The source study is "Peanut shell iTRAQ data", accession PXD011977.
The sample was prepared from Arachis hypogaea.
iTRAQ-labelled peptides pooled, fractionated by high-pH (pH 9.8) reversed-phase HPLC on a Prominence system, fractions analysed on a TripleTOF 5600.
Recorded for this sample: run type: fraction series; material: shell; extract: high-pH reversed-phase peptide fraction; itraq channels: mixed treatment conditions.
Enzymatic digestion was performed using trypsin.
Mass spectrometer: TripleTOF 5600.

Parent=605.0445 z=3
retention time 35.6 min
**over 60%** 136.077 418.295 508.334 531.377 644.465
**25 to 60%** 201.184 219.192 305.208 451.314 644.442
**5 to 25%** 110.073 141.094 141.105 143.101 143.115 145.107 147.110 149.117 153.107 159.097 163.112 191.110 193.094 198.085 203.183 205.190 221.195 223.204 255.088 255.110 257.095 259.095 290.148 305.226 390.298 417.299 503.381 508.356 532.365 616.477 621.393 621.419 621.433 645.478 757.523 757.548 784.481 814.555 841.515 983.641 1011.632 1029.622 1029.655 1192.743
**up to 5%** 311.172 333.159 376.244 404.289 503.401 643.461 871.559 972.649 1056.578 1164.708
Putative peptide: [+304.2054]-ILIIGGTGYIGK[+304.2054] - 99%
Theoretical neutral mass: 1812.1334 Da
Precursor error: -12.0 ppm
Intensity explained: 55%
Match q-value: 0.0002
Ions assigned:
m/z 136.077: imm. Y
m/z 390.298: a(1)
m/z 418.295: b(1)
m/z 451.314: y(1)
m/z 503.381: a(2)
m/z 508.334: y(2)
m/z 531.377: b(2)
m/z 616.477: a(3)
m/z 621.419: y(3)
m/z 644.465: b(3)
m/z 757.548: b(4)
m/z 784.481: y(4)
m/z 814.555: b(5)
m/z 841.515: y(5)
m/z 972.649: b(7)
m/z 1011.632: b(8)-H2O
m/z 1029.655: b(8)
m/z 1056.578: y(8)
m/z 1192.743: b(9)